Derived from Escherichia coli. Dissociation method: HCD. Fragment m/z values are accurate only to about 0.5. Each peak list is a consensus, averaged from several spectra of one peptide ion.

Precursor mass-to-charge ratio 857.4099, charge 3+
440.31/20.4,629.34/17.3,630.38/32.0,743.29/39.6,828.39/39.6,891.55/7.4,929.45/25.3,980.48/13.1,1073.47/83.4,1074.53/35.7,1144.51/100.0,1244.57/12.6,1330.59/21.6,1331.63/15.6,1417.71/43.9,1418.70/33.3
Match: IVVPVANMDDVSSVASGTGEDSHAGR
Est. probability: 90%
Modified residues: none | Share of listed intensity explained: 79% | Organism: Escherichia coli
Marked peaks: 440.31 is y4; 828.39 is y8; 929.45 is y9; 1073.47 is y11; 1144.51 is y12; 1330.59 is y14; 1417.71 is y15; 891.55 is b19-H2O 2+; 1074.53 is y11 iso1; 1331.63 is y14 iso1; 1418.70 is y15 iso1